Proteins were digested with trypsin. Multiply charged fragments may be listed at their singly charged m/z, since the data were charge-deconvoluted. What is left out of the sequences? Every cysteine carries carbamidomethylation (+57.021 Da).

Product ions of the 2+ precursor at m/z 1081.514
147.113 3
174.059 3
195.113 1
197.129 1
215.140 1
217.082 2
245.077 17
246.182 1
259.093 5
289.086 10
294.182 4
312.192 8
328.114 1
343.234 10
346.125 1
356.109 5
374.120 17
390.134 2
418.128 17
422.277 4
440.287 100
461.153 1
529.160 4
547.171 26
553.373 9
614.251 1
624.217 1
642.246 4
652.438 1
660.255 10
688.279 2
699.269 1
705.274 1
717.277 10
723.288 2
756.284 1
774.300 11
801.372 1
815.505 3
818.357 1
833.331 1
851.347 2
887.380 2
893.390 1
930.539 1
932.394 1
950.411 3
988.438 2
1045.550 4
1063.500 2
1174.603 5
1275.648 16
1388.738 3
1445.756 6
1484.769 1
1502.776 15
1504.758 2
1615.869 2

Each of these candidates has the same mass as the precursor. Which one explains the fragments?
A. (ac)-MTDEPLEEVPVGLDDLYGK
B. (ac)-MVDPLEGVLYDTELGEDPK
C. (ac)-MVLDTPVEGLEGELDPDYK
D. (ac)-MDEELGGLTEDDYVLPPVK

D, i.e. (ac)-MDEELGGLTEDDYVLPPVK. The number of matched b and y ions is 3 for A, 2 for B, 2 for C and 24 for D.

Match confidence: very strong
Matched peaks: 147.11 y1, 174.06 b1, 195.11 internal PP, 197.13 internal PV, 215.14 internal LT, 217.08 internal DE-28, 245.08 internal DE, 246.18 y2, 259.09 internal EE, 289.09 b2, 294.18 internal PPV, 328.11 internal TED-18, 343.23 y3, 346.13 internal TED, 356.11 internal DEE-18, 374.12 internal DEE, 390.13 a3, 418.13 b3, 422.28 y4-18, 440.29 y4, 461.15 internal TEDD, 529.16 b4-18, 547.17 b4, 553.37 y5, 642.25 b5-18, 652.44 y6, 660.26 b5, 699.27 b6-18, 717.28 b6, 756.28 b7-18, 774.30 b7, 815.51 y7, 887.38 b8, 930.54 y8, 988.44 b9, 1045.55 y9, 1174.60 y10, 1275.65 y11, 1388.74 y12, 1445.76 y13, 1484.77 y14-18, 1502.78 y14, 1615.87 y15